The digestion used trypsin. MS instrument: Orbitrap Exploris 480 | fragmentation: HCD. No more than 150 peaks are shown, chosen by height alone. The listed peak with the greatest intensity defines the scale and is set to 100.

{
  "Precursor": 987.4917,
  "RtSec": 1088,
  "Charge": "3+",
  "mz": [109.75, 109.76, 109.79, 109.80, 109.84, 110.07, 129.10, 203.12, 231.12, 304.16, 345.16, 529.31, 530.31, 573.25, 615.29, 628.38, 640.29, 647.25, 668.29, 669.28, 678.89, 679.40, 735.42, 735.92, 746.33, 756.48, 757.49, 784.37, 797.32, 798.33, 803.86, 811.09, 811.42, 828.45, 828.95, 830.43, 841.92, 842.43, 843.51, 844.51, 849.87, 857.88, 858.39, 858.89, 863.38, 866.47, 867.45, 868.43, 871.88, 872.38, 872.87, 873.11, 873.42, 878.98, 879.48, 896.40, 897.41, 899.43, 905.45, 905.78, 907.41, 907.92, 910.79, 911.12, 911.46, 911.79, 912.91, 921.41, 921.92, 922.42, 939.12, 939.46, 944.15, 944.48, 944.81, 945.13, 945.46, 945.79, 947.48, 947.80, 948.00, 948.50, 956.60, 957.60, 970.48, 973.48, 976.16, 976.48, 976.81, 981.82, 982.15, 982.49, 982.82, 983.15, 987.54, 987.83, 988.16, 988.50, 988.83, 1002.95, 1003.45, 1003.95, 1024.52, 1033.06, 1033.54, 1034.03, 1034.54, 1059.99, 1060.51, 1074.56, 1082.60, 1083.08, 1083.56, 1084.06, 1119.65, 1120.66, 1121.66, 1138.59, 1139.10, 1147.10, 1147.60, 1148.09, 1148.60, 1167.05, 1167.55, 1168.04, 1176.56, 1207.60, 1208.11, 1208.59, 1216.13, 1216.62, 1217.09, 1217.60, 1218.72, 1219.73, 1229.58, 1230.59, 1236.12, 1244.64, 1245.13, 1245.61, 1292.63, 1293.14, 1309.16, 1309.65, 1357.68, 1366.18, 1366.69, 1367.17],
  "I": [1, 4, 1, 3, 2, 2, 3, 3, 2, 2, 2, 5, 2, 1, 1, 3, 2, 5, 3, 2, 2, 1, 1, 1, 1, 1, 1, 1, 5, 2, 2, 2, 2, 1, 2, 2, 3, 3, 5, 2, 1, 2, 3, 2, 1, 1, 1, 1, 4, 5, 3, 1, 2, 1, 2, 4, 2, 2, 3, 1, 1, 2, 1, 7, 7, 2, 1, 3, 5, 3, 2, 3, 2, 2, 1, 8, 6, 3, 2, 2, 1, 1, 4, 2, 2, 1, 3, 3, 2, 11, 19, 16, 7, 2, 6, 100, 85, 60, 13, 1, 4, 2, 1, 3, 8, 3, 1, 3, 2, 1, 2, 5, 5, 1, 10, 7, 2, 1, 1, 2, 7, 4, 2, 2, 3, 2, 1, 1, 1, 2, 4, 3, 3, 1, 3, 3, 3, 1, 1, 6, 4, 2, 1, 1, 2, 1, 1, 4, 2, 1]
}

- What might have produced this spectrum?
  MVNEGHEVGNHTWNHVYLSKVPREK
Assignment confidence: confident, 99%

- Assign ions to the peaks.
    982.15 parent-NH3^3 13C
  982.49 parent-NH3^3 13C2
  981.82 parent-NH3^3
  1119.65 y9
  982.82 parent-NH3^3 13C3
  1120.66 y9 13C
  921.92 b16^2 13C
  872.38 b15^2 13C
  843.51 y7
  529.31 y4
  797.32 b7
  871.88 b15^2
  956.60 y8
  896.40 b8
  1218.72 y10
  203.12 a2
  1033.06 y17^2
  668.29 b6
  129.10 y1-H2O
  1219.73 y10 13C
  1167.55 b20^2 13C
  921.41 b16^2
  922.42 b16^2 13C2
  628.38 y5
  1167.05 b20^2
  897.41 b8 13C
  957.60 y8 13C
  1121.66 y9 13C2
  879.48 y14^2 13C
  1147.10 y19^2
  110.07 H immonium
  844.51 y7 13C
  1168.04 b20^2 13C2
  1082.60 y18^2
  231.12 b2
  345.16 b3
  530.31 y4 13C
  798.33 b7 13C
  640.29 a6
  828.95 y13^2 13C
  1138.59 y19-NH3^2
  1002.95 b17^2
  863.38 b15-NH3^2
  1139.10 y19-NH3^2 13C
  1208.11 b21-H2O^2 13C
  756.48 y6
  912.91 b16-NH3^2
  910.79 y23^3
  828.45 y13^2
  746.33 b13^2
  1207.60 b21-H2O^2
  735.92 y12^2 13C
  757.49 y6 13C
  878.98 y14^2
  735.42 y12^2
  1024.52 y17-NH3^2